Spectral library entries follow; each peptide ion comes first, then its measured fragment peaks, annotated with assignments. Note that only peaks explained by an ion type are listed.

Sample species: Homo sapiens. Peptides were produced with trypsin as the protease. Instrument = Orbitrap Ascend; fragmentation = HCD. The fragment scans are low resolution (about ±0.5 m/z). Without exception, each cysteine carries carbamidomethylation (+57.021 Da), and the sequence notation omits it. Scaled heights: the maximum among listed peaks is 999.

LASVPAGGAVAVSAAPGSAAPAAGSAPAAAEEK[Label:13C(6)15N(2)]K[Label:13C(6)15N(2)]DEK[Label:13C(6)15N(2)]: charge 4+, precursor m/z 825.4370
1039.24 (rel. 999) "y22++"; 847.38 (rel. 749) "y17++"; 1239.80 (rel. 327) "y11+"; 254.15 (rel. 193) "b3-H2O+"; 353.22 (rel. 161) "b4-H2O+"
962.11 (rel. 154) "y20++"; 1074.67 (rel. 132) "y23++"; 763.65 (rel. 121) "y15++ or y25-H2O+++"; 882.73 (rel. 115) "y18++ or y29+++"; 447.79 (rel. 109) "b11++"
1693.94 (rel. 102) "y17+"; 185.07 (rel. 100) "b2+"; 876.59 (rel. 95) "b11-H2O+"; 894.54 (rel. 92) "b11+"; 1238.74 (rel. 88) "y27++"
371.16 (rel. 84) "b4+"; 382.30 (rel. 83) "y3-NH3+"; 272.15 (rel. 80) "b3+"; 918.59 (rel. 79) "y19++"; 157.08 (rel. 63) "a2+"
1071.55 (rel. 59) "y9+"; 1153.52 (rel. 57) "y25++"; 1204.65 (rel. 55) "b15-H2O+"; 727.94 (rel. 52) "y14++"; 535.42 (rel. 50) "y4+"
1310.69 (rel. 48) "y12+"; 1221.69 (rel. 47) "y11-H2O+"; 1133.62 (rel. 45) "b14-H2O+"; 877.51 (rel. 43) "b11-H2O+ isotope"; 266.14 (rel. 43) "y2-H2O+"
P(correct): 0.99